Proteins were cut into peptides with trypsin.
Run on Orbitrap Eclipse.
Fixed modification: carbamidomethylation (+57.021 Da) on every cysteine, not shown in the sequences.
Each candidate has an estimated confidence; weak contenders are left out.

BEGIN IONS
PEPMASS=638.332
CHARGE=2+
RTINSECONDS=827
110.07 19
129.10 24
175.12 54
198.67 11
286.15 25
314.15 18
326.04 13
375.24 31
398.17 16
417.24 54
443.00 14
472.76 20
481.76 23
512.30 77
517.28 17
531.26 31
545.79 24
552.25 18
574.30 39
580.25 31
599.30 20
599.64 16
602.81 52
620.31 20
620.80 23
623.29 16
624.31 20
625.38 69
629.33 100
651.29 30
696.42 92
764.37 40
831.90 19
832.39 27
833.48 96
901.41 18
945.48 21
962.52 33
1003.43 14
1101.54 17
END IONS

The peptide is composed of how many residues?
Peptide length = 13 residues.

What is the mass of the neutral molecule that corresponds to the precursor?
The expression (m/z − 1.00728) × 2 evaluates to 1274.649 Da.

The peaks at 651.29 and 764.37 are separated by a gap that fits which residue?
The gap amounts to 113.08; the matching residue is leucine or isoleucine (L/I) at residue mass 113.08.

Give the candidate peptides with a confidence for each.
AGGGAEHALHTVR - firm, 99%

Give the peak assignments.
prec-H2O^2 629.33 | y7 833.48 | y6 696.42 | y4 512.30 | y5 625.38 | y7^2 417.24 | y1 175.12 | y12^2 602.81 | b9 764.37 | y11^2 574.30 | y8 962.52 | b7 580.25 | y3 375.24 | b8 651.29 | a5 286.15 | y10^2 545.79 | y8^2 481.76 | y8-NH3 945.48 | y8-H2O^2 472.76 | imm. H 110.07 | a7 552.25 | b5 314.15 | b10 901.41 | y9^2 517.28 | b12 1101.54 | a8 623.29

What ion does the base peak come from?
The ion at m/z 629.33 is prec-H2O^2, corresponding to the whole peptide after loss of water.

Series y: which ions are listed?
y1, y3, y4, y5, y6, y7, y8, y9, y10, y11 and y12.

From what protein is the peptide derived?
Lectin family protein (TGME49_258950, S8F149), residues 538 to 550.

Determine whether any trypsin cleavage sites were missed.
No missed cleavages.